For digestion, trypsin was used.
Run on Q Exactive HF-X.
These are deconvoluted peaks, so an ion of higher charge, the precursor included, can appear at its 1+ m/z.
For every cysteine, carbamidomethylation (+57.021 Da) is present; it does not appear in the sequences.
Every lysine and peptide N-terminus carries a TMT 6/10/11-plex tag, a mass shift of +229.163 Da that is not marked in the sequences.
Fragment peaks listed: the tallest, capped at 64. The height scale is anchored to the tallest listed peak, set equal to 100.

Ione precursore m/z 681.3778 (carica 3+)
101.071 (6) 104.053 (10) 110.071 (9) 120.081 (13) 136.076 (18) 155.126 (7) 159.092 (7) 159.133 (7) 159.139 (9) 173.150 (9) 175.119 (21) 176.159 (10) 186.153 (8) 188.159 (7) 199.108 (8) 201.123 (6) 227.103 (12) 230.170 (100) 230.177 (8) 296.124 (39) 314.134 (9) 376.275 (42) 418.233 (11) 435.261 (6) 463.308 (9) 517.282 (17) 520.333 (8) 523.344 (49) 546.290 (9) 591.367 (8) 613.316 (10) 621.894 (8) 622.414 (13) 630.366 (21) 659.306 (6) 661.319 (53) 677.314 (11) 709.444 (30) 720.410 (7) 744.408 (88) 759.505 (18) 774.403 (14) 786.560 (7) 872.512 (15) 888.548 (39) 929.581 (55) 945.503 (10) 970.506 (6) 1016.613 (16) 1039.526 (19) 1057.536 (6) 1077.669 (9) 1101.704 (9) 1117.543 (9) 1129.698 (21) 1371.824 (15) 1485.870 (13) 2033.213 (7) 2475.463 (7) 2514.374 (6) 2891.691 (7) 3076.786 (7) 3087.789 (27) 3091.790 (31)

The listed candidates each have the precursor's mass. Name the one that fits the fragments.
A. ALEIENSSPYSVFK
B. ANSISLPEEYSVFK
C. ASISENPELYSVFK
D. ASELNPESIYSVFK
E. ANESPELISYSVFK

ASELNPESIYSVFK, choice D.

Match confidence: high
Ions assigned: Imm-F = 120.081; Imm-Y = 136.076; whole tag = 230.170; internal PES-H2O = 296.124; internal PES = 314.134; y_1 = 376.275; b_3 = 517.282; y_2 = 523.344; y_3 = 622.414; b_4 = 630.366; internal PESIYS = 677.314; y_4 = 709.444; b_5 = 744.408; y_5 = 872.512; b_7 = 970.506; b_8-H2O = 1039.526; b_8 = 1057.536